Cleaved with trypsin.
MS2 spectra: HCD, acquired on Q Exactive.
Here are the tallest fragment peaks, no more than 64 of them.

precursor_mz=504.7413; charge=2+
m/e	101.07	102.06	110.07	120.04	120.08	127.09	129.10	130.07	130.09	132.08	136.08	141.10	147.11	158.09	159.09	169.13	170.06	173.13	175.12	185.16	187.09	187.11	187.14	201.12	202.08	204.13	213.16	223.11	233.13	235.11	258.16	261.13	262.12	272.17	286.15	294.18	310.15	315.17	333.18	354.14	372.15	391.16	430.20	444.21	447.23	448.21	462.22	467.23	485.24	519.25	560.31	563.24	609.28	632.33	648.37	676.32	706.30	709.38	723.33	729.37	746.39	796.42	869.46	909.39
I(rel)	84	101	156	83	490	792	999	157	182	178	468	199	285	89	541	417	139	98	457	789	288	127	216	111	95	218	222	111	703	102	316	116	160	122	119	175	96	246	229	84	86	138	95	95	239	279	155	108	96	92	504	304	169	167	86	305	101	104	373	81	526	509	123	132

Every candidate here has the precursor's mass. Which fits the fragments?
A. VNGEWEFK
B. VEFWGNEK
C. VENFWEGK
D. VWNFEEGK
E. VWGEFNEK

It's D: VWNFEEGK.

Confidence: 0.98
Peak annotations: y1 (147.11) | y2 (204.13) | y3 (333.18) | y4 (462.22) | y5 (609.28) | y6 (723.33) | b2 (286.15) | y1-18 (129.10) | y1-17 (130.09) | y2-17 (187.11) | y3-18 (315.17) | y4-18 (444.21) | y6-17 (706.30) | a2 (258.16) | int NFE (391.16) | immonium E (102.06) | immonium F (120.08) | immonium W (159.09)